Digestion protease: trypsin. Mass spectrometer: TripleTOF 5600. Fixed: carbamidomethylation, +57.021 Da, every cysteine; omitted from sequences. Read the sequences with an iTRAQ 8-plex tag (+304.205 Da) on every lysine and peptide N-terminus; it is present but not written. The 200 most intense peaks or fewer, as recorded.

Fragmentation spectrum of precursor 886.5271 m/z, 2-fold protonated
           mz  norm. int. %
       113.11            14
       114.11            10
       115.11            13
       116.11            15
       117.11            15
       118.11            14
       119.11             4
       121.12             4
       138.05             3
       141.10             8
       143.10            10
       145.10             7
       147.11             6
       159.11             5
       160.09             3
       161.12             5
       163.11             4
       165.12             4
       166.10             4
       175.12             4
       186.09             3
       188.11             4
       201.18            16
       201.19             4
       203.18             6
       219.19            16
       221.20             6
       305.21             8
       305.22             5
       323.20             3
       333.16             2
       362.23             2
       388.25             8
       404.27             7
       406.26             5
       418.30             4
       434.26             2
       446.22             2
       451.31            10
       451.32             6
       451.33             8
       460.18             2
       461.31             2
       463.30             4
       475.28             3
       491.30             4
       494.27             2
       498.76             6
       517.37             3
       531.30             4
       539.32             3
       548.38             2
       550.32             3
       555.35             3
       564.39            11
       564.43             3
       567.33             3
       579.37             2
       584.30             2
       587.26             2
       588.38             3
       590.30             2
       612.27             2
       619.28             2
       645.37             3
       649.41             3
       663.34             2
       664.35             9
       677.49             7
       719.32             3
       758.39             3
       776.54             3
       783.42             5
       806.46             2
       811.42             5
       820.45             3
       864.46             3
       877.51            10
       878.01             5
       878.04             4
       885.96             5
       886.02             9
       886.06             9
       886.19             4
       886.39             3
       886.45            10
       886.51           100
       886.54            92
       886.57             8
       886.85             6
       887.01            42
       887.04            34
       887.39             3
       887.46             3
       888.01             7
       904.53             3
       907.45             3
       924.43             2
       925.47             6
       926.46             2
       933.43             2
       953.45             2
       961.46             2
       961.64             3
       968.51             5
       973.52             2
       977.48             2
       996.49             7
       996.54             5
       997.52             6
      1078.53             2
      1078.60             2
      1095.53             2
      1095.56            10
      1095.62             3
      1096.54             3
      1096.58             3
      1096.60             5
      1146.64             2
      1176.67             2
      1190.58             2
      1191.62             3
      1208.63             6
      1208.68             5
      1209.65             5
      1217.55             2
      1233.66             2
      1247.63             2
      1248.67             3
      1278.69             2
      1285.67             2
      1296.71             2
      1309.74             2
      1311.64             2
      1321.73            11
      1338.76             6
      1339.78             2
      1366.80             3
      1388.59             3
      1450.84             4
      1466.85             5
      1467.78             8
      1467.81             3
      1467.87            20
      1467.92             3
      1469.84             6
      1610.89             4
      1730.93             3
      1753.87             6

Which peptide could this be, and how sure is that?
1. TGSNFNAVILK 0.99

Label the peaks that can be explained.
reporter ion: 113.11
reporter ion: 114.11
reporter ion: 115.11
reporter ion: 116.11
reporter ion: 117.11
reporter ion: 118.11
reporter ion: 119.11
reporter ion: 121.12
internal FNA: 333.16
b1: 406.26
y1: 451.32
b3: 550.32
y2: 564.39
b4: 664.35
y3: 677.49
y4: 776.54
a5: 783.42
b5: 811.42
prec-H2O++: 877.51
prec-H2O++ 13C: 878.01
b6-H2O: 907.45
b6: 925.47
y6: 961.64
a7: 968.51
b7: 996.49
b8-NH3: 1078.53
b8: 1095.56
b9-NH3: 1191.62
b9: 1208.68
b10: 1321.73
y10: 1366.80